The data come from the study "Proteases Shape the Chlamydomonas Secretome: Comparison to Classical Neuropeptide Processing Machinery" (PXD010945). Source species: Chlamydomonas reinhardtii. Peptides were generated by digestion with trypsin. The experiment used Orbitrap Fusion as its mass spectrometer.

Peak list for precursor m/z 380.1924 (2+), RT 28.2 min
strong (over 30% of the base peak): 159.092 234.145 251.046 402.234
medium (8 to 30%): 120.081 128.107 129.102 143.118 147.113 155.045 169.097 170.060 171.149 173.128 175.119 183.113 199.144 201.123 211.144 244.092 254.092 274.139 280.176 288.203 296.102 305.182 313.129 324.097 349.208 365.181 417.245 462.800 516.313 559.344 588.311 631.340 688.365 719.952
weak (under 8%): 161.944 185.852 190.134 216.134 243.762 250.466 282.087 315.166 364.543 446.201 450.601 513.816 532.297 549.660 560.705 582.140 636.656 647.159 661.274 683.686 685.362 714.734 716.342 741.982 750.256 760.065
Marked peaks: 129.102 y_1-H2O, 147.113 y_1, 155.045 b_2-NH3, 159.092 imm. W, 216.134 y_2-H2O, 234.145 y_2, 305.182 y_3, 402.234 y_4, 588.311 y_5
Match: NGWPASK, 99%
Modifications: none | Formula: C34H50N10O10 | Theoretical neutral mass: 758.3711 Da | Mass error: -1.2 ppm | Matched intensity: 29% | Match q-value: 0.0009 | Protein match: Uncharacterized protein (CHLRE_14g623000v5, A0A2K3CY49) | Location: 125-131 | Organism: Chlamydomonas reinhardtii | Neutral mass: 758.370 Da